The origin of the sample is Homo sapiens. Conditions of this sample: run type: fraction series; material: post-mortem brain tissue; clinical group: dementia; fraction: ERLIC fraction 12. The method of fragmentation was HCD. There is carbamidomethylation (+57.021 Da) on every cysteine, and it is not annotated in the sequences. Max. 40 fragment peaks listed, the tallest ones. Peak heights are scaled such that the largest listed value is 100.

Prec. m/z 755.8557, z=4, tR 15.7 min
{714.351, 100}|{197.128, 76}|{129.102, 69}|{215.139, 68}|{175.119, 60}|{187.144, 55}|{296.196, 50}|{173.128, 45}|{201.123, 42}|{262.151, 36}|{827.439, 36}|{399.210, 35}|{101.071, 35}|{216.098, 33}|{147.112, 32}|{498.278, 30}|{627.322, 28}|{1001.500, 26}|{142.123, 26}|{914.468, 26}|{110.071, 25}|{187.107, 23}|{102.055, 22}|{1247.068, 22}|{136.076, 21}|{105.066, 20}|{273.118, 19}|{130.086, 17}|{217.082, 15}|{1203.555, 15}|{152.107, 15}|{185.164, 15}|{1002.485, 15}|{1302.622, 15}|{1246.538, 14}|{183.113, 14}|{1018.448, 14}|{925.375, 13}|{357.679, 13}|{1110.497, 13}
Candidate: LTVSQGNTSVQQDKSDESDSSLSEVHRS [90%]
Modifications: none; Elemental formula: C120H198N38O53; Calculated monoisotopic mass: 3019.3966 Da; Mass error: -1.0 ppm; Matched intensity: 71%; Bonds covered: 11 of 27; Source protein: Kinesin-like protein KIF21A (KIF21A, Q7Z4S6); Location: 1290-1317; Precursor neutral mass: 3019.394 Da; Order not shown by the fragments: L1-T2, V3-T8, S9-E17, S18-D19, R27-S28
Ions assigned:
y2	262.151
y3	399.210
y4	498.278
y5	627.322
y6	714.351
y6^2	357.679
y7	827.439
y8	914.468
y9	1001.500
y11	1203.555
y20^2	1110.497
b2	215.139
b2-H2O	197.128
b3-H2O	296.196
a2	187.144
internal TV-CO	173.128
internal TV-H2O	183.113
internal VS	187.107
internal TV	201.123
internal SQ	216.098
internal ES	217.082
internal SQG	273.118
imm(Q)	101.071
imm(E)	102.055
imm(H)	110.071